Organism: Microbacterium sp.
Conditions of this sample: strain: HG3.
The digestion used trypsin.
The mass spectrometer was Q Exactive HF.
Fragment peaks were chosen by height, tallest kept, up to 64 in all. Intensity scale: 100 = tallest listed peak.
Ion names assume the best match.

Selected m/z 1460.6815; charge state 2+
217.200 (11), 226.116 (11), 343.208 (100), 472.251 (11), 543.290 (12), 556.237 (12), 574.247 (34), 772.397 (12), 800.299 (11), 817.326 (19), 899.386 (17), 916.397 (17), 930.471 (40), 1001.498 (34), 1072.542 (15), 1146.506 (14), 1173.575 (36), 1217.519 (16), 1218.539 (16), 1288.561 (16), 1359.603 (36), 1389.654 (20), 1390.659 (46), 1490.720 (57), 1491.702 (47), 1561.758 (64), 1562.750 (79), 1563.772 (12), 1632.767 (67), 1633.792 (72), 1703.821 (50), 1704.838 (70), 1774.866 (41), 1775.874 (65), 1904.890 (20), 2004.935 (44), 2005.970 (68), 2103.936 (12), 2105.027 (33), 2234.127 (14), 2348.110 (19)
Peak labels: 343.208 = y(3); 472.251 = y(4); 543.290 = y(5); 772.397 = y(7); 930.471 = y(9); 1001.498 = y(10); 1072.542 = y(11); 1173.575 = y(12); 1389.654 = y(14); 1490.720 = y(15); 1561.758 = y(16); 1632.767 = y(17); 1703.821 = y(18); 1774.866 = y(19); 2004.935 = y(21); 574.247 = b(5); 817.326 = b(7); 916.397 = b(8); 1146.506 = b(10); 1217.519 = b(11); 1288.561 = b(12); 1359.603 = b(13); 556.237 = b(5)-H2O; 800.299 = b(7)-NH3; 899.386 = b(8)-NH3; 1562.750 = y(16) iso1; 1704.838 = y(18) iso1; 1775.874 = y(19) iso1
Best match: SDNKENEVTEAAAATSETAAGTTQAEPAR
Conf.: 0.99
Chemical formula: C116H190N36O52
Precursor error: +5.3 ppm
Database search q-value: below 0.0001
Neutral mass: 2919.348 Da
Order not fixed by the main ion series: S1-E5, N6-E7, T9-E10, S16-E17, G21-T22, T23-Q24, P27-R29